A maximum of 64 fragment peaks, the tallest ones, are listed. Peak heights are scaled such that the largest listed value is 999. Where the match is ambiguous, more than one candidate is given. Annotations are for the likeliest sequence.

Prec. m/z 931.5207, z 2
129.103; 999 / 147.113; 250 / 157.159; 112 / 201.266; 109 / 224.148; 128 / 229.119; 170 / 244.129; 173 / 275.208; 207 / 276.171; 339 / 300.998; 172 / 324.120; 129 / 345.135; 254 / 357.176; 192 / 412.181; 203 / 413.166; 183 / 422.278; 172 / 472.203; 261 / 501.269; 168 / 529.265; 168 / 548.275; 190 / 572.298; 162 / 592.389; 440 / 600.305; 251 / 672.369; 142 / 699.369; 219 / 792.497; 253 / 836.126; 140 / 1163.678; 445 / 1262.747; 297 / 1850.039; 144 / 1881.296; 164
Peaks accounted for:
* 129.103 = y1-18
* 147.113 = y1
* 229.119 = internal EV
* 244.129 = b2
* 275.208 = y2
* 276.171 = internal FK
* 357.176 = internal GEVA
* 412.181 = b4-18
* 413.166 = b4-17
* 422.278 = y3
* 501.269 = a5
* 529.265 = b5
* 592.389 = y5
* 600.305 = b6
* 699.369 = b7
* 792.497 = y7
* 1163.678 = y11
* 1262.747 = y12
Peptide matches:
1. KDGEVAVGQSVTVGIFKK, probability 90%
Theoretical neutral mass: 1861.0309 Da | Precursor mass error: -2.2 ppm | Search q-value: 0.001 | From protein: Large ribosomal subunit protein uL3 (rplC, A0A0K2G9U3) | Measured neutral mass: 1861.027 Da | Residues whose order the peaks leave open: K1-D2, G3-V5, G8-V11, T12-V13, G14-I15

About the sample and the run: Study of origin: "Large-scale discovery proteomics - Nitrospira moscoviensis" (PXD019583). Taxonomy: Nitrospira moscoviensis. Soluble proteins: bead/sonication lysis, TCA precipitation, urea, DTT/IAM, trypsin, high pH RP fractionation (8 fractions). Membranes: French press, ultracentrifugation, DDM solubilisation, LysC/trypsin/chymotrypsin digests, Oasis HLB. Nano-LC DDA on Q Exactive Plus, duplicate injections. Sample conditions: strain: M-1; genome: NZ_CP011801.1; material: cells; medium: NOB mineral salts medium with nitrite; setting: membrane bioreactor, steady state; extract: membrane protein fraction (DDM solubilised). The digestion used trypsin.